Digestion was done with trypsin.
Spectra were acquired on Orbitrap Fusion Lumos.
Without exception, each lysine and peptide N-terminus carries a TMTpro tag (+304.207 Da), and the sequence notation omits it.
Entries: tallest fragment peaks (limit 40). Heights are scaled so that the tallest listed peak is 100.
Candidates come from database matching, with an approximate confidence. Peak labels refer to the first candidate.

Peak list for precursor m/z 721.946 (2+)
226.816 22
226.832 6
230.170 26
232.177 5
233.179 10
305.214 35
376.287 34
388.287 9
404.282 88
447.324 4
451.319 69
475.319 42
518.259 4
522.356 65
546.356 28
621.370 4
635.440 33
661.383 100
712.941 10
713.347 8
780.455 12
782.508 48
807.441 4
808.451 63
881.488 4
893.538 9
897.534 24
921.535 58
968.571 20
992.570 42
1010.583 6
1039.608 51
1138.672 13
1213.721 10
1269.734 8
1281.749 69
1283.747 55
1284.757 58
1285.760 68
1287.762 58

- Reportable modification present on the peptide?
  None to report.

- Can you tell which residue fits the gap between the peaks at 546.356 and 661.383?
  The gap comes to 115.027. The residue that fits is aspartate (D), residue mass 115.027.

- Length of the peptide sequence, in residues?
  A total of 8 residues.

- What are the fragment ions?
  y1 = 451.319; y2 = 522.356; y3 = 635.440; y4 = 782.508; y5 = 897.534; y6 = 968.571; y7 = 1039.608; b1 = 404.282; b2 = 475.319; b3 = 546.356; b4 = 661.383; b5 = 808.451; b6 = 921.535; b7 = 992.570; a1 = 376.287; a2 = 447.324; a5 = 780.455; a6 = 893.538; precursor-H2O 2+ = 712.941; cleaved tag = 305.214

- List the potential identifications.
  {"VAADFLAK": 0.99}

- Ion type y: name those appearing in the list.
  y1, y2, y3, y4, y5, y6 and y7.

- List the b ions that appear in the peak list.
  b1, b2, b3, b4, b5, b6 and b7.